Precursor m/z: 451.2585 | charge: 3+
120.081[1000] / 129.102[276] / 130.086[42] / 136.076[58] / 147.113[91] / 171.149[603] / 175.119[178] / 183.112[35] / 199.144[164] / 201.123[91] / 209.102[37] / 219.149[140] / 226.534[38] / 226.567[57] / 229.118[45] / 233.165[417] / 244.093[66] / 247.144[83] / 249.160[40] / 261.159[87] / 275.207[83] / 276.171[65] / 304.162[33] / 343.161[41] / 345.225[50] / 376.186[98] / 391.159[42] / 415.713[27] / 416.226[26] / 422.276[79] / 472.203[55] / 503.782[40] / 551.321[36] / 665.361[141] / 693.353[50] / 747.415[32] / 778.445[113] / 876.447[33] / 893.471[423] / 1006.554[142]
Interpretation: VVFLDINEFKK (confidence 0.99)
Mods: none | Elemental formula: C65H102N14O17 | Monoisotopic mass: 1350.7547 Da | Share of listed intensity explained: 87% | Specificity: one end was not made by the enzyme | Order taken from the database: none
Marked peaks:
120.081[1000] (imm(F)) / 129.102[276] (y1-H2O) / 130.086[42] (y1-NH3) / 136.076[58] (?) / 147.113[91] (y1) / 171.149[603] (a2) / 175.119[178] (?) / 183.112[35] (?) / 199.144[164] (b2) / 201.123[91] (internal-LD-CO) / 209.102[37] (?) / 219.149[140] (internal-VF-CO) / 226.534[38] (?) / 226.567[57] (?) / 229.118[45] (internal-LD) / 233.165[417] (internal-FL-CO) / 244.093[66] (internal-NE) / 247.144[83] (internal-VF) / 249.160[40] (?) / 261.159[87] (internal-FL) / 275.207[83] (y2) / 276.171[65] (internal-FK) / 304.162[33] (?) / 343.161[41] (internal-DIN) / 345.225[50] (?) / 376.186[98] (internal-FLD) / 391.159[42] (internal-NEF) / 415.713[27] (?) / 416.226[26] (?) / 422.276[79] (y3) / 472.203[55] (internal-DINE) / 503.782[40] (y8^2) / 551.321[36] (y4) / 665.361[141] (y5) / 693.353[50] (?) / 747.415[32] (?) / 778.445[113] (y6) / 876.447[33] (y7-NH3) / 893.471[423] (y7) / 1006.554[142] (y8)

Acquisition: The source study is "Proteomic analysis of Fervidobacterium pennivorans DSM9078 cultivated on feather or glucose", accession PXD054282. The biological material was derived from Fervidobacterium pennivorans DSM 9078. Experimental condition: strain: DSM 9078; genome: CP003260. The digesting enzyme was trypsin. Spectra were acquired on Orbitrap Exploris 480.